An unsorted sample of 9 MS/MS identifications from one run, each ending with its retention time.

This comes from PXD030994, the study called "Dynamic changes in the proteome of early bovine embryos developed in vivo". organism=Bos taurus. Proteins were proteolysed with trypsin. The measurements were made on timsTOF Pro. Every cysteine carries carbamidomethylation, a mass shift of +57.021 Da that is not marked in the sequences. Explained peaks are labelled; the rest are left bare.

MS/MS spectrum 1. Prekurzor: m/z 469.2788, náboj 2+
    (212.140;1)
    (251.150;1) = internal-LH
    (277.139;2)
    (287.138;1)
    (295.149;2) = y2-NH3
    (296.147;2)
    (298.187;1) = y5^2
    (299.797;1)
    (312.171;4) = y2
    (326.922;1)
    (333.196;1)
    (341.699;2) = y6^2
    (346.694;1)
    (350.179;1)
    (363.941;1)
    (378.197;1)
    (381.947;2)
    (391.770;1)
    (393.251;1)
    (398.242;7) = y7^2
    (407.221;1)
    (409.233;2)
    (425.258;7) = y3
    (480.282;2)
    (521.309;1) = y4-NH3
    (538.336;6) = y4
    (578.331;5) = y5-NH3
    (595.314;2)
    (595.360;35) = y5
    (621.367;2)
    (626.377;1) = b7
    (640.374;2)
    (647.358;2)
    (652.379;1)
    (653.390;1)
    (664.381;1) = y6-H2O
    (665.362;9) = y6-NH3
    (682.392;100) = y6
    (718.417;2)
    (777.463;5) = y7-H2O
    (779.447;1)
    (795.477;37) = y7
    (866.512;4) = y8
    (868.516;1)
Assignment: AALSGLLHR
Confidence: confident
Close rivals: -
Retention time: 30.3 min

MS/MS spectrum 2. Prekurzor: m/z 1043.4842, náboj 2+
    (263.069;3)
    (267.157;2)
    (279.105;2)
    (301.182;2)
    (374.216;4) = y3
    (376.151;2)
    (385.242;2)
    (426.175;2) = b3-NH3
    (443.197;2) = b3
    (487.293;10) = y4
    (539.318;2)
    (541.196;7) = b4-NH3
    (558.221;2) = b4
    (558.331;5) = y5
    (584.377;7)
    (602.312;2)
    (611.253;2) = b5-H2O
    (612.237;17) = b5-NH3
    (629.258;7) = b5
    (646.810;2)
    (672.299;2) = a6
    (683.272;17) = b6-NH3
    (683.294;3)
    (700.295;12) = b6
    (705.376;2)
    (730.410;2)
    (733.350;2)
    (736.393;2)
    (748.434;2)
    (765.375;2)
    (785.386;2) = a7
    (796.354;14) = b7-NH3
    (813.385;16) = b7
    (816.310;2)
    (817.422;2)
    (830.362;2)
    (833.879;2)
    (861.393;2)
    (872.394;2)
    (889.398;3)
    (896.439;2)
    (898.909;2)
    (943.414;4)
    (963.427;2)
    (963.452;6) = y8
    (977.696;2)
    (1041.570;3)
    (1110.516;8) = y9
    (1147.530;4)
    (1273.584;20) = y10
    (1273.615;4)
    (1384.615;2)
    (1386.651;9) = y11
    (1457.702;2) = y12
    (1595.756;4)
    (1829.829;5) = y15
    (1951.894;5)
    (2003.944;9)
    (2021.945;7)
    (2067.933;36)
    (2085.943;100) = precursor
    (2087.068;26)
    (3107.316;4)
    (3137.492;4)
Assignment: QQWDAAIYFM(+15.99)EEALQAR
Confidence: confident
Close rivals: -
Retention time: 81.1 min

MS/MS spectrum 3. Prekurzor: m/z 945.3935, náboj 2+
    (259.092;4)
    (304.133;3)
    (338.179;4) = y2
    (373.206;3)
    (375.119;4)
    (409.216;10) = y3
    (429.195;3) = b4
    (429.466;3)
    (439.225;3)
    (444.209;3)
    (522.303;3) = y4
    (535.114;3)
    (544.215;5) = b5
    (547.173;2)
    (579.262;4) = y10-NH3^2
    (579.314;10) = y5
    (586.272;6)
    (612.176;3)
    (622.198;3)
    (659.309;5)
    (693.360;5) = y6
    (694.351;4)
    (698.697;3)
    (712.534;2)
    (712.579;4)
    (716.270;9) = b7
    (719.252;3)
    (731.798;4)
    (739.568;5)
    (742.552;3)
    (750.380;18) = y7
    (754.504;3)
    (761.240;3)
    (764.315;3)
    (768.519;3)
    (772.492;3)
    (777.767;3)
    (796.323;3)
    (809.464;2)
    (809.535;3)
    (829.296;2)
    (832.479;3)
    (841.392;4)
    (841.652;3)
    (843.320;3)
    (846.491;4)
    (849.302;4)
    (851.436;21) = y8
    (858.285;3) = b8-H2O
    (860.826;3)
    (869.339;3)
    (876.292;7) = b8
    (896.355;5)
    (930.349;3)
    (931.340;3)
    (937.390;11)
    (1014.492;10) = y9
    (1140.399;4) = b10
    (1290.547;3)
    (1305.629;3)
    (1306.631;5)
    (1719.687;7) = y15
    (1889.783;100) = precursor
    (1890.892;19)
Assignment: VAEEDGDCYTGNGLAYR
Confidence: confident
Close rivals: -
Retention time: 38.0 min

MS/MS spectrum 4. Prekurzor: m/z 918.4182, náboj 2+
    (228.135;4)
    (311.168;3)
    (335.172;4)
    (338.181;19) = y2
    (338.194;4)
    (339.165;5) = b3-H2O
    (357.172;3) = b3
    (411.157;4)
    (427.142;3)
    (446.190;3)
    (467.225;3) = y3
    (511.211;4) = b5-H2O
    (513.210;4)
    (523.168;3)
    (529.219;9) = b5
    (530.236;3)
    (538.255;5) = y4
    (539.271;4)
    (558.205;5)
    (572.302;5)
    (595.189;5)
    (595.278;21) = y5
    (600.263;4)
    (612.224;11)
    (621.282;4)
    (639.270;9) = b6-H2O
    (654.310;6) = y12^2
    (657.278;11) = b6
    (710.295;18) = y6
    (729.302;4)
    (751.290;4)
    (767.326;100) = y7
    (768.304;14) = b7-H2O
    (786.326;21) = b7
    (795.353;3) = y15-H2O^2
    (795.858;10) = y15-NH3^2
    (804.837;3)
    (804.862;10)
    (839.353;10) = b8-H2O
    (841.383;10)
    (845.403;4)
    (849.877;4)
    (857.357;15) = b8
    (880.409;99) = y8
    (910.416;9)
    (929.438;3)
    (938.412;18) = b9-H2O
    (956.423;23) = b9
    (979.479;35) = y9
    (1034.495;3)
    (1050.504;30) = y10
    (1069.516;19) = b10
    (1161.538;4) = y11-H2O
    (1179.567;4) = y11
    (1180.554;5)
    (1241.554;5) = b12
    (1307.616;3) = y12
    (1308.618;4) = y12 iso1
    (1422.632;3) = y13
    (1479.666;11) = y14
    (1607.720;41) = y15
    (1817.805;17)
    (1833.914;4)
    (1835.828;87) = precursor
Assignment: EVQGDQEAVLGDGAEYR
Confidence: confident
Close rivals: -
Retention time: 41.3 min

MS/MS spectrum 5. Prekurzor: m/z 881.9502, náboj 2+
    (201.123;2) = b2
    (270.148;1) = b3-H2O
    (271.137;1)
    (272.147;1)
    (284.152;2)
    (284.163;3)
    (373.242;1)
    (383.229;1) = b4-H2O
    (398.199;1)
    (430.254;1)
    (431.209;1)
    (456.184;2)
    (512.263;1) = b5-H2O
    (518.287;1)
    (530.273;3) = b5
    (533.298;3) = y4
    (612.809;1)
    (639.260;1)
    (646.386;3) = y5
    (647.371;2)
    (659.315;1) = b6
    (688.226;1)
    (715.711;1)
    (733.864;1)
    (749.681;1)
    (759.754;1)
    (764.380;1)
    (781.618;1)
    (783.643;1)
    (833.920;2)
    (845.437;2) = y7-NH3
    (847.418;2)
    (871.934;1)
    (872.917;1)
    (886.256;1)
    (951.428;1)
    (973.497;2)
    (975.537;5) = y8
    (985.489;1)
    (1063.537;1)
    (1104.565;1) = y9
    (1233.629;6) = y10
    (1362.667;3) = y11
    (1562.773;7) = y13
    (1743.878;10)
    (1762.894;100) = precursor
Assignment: VTSLEEELTDLRTEK
Confidence: confident
Close rivals: -
Retention time: 62.0 min

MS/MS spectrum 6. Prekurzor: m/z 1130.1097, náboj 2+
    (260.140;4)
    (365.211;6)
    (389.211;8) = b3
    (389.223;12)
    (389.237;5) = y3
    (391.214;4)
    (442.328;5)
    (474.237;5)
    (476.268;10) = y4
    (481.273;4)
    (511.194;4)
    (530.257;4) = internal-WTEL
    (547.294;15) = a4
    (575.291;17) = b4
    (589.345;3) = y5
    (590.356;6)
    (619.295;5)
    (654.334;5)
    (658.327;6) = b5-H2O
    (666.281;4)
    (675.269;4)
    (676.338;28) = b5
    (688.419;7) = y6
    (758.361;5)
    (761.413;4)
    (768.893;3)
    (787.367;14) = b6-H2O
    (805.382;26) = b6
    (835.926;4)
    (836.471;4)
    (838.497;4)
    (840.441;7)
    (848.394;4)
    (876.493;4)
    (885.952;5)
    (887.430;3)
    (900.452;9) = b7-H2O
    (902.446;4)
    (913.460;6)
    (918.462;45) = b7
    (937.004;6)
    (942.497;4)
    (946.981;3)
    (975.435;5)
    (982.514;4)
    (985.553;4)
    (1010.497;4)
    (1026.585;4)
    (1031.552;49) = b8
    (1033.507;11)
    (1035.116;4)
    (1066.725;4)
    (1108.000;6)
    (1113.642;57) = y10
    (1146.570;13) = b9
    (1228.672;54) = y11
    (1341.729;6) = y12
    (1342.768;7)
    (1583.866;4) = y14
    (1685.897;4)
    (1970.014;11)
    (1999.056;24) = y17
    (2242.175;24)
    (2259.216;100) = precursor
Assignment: FLQWTELLDPTNLVLSIEK
Confidence: confident
Close rivals: -
Retention time: 101.6 min

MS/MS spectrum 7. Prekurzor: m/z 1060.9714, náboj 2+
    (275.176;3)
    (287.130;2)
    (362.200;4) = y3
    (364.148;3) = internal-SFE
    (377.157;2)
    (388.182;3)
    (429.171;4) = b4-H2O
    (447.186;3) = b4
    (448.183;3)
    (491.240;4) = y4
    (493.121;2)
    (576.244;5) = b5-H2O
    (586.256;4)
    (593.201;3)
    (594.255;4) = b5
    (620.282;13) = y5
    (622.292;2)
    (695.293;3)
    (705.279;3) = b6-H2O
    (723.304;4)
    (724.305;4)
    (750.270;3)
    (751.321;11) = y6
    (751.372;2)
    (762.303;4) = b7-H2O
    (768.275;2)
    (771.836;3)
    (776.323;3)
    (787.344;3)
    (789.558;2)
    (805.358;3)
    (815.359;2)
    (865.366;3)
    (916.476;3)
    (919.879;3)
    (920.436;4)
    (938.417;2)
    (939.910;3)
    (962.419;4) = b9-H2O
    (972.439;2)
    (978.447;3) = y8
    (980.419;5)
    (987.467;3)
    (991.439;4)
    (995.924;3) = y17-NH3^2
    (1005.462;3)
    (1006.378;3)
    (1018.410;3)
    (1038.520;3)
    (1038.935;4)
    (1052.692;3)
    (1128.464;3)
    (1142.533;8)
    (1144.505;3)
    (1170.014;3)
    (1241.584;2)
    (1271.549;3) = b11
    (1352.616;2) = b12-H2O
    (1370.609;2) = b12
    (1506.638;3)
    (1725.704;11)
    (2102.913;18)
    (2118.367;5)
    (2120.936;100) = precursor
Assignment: IMDSFEGTVYQVMEESQK
Confidence: confident
Close rivals: -
Retention time: 83.6 min

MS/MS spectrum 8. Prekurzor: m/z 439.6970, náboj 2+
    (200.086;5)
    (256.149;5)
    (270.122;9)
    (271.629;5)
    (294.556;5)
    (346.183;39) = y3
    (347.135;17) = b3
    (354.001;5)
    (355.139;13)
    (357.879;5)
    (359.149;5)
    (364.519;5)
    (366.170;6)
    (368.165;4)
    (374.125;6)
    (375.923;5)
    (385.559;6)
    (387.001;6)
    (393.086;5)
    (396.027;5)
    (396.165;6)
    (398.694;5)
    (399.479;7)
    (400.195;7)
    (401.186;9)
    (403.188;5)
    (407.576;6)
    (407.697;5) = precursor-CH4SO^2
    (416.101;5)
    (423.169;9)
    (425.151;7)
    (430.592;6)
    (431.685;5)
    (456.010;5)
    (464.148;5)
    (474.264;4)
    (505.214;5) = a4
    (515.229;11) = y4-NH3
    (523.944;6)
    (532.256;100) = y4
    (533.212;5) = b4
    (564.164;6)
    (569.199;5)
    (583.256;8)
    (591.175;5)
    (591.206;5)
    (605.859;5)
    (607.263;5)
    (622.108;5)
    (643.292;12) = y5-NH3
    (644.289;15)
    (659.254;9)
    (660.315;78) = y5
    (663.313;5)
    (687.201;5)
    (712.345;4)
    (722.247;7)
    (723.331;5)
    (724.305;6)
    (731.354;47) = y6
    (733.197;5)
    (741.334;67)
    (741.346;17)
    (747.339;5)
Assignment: M(+15.99)AQWGNR
Confidence: fairly confident
Close rivals: -
Retention time: 1.1 min

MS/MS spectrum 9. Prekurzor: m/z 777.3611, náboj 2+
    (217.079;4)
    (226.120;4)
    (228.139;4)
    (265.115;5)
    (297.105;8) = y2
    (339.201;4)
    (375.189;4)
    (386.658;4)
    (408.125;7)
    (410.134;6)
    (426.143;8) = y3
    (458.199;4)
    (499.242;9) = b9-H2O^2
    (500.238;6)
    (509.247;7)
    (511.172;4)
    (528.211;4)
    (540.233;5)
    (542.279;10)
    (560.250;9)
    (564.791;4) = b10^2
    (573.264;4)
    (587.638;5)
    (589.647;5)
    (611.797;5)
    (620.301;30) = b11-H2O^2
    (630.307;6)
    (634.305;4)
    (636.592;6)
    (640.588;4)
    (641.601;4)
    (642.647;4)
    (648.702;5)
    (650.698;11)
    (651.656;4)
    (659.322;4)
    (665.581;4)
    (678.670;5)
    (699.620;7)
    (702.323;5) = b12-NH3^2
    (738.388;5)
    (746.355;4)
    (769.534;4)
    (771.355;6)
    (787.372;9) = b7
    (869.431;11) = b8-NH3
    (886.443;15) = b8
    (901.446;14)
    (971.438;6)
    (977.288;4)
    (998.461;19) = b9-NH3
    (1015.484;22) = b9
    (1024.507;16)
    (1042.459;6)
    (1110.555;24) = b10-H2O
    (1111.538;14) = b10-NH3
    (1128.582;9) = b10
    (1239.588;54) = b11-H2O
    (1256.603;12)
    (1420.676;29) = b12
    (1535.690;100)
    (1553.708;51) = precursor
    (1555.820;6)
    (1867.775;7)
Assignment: QVGVEHHVEIEYD
Confidence: confident
Close rivals: -
Retention time: 38.8 min